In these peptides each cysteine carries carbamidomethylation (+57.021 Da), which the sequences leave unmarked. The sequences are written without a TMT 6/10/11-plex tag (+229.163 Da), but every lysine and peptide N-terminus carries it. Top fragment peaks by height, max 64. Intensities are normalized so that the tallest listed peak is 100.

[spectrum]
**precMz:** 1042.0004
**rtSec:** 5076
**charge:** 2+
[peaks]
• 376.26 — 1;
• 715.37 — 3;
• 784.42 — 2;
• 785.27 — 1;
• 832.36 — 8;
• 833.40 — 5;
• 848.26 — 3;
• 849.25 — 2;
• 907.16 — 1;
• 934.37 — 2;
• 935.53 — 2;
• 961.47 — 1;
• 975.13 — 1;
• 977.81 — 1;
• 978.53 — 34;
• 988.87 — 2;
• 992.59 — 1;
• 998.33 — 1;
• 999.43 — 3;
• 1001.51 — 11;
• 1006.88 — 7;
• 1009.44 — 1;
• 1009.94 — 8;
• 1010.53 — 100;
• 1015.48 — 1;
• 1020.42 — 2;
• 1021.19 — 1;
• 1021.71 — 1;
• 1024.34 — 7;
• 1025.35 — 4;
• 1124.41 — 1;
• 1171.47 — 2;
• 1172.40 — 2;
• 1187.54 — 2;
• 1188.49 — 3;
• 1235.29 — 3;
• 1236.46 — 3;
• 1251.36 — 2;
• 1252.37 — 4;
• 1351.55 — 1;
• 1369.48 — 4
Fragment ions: 832.36: b5 | 833.40: b5 M+1
Sequence: LMNEDPM[+15.9949]YSM[+15.9949]YAK
P(correct): 40%
Alternatives: LM[+15.9949]NEDPM[+15.9949]YSMYAK, probability 10%; LM[+15.9949]NEDPMYSM[+15.9949]YAK, probability 5%; something unlisted, probability 45%
These differ only in where the modification sits.
Precursor neutral mass: 2081.986 Da

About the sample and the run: The sample originates from Mus musculus. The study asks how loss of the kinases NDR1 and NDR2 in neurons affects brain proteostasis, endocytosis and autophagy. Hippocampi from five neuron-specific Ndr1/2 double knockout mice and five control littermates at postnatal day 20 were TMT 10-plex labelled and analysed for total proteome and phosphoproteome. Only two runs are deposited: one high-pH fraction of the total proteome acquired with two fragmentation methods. Experimental condition: strain: C57BL/6J background; material: hippocampus; time: postnatal day 20; extract: total proteome (phospho-enrichment flow-through), high-pH reversed-phase fraction; tmt mix: 5 control and 5 Ndr1/2 double knockout hippocampi; fraction: high-pH fraction 4. Digestion protease: trypsin. For these measurements the instrument was Orbitrap Eclipse and fragmentation was done by CID. Fragment tolerance: 0.5 m/z.